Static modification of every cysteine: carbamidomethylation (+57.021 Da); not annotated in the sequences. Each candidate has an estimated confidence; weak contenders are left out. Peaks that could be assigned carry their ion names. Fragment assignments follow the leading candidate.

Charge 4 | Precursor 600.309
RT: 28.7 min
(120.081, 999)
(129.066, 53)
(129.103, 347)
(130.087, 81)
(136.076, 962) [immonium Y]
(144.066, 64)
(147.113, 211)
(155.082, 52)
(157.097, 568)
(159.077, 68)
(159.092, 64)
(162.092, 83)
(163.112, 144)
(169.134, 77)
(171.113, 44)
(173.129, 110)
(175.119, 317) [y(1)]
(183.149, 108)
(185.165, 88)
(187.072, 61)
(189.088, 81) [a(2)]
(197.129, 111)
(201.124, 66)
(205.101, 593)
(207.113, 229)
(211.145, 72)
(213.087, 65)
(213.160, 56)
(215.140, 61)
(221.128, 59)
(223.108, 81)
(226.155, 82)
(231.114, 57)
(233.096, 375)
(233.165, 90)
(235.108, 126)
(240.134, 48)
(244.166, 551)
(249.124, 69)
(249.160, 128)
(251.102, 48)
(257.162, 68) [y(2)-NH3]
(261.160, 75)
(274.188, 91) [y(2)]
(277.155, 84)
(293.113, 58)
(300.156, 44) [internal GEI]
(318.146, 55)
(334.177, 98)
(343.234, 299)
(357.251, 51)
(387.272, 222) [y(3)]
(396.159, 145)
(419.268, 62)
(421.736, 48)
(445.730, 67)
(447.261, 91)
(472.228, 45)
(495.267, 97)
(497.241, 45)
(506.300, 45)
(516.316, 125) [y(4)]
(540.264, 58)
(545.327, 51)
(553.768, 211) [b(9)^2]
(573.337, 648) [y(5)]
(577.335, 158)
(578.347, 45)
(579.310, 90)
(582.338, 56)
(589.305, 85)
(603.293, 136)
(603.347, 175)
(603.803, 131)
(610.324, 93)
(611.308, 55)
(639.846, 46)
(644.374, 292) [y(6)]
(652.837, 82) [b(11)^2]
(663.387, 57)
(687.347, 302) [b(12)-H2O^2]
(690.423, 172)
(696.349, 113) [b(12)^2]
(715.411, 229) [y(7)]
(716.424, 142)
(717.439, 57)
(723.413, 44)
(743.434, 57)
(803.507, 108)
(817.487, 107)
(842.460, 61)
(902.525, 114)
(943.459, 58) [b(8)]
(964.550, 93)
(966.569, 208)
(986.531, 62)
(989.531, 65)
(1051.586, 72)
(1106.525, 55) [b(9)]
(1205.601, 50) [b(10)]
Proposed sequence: DTPLEHHLYVVSYEAAGEIVR (prob. 0.99)
Modified residues: none; Formula: C108H164N28O34; Calculated mass: 2397.1965 Da; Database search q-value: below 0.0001; Source protein: Dipeptidyl peptidase 9 (DPP9, Q86TI2); Position in protein: 520-540; Taxon: Homo sapiens; Observed mass: 2397.207 Da; Order not shown by the fragments: D1-L8, Y13-E14
Probable second peptide in the scan: TMYLLGYIPK (2+), giving y(1) 147.113, b(2) 233.096, y(2) 244.166, y(3) 357.251, b(3) 396.159, y(5) 577.335, y(6) 690.423, y(7) 803.507, y(8) 966.569

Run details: The biological material was derived from Homo sapiens. Sample conditions: strain: Panc-1; material: pancreatic ductal adenocarcinoma cells; treatment: pull-down with bait Flag-PAI-1; extract: anti-Flag immunoprecipitate. Digestion enzyme: trypsin. How were the spectra acquired? On Q Exactive Plus, using HCD.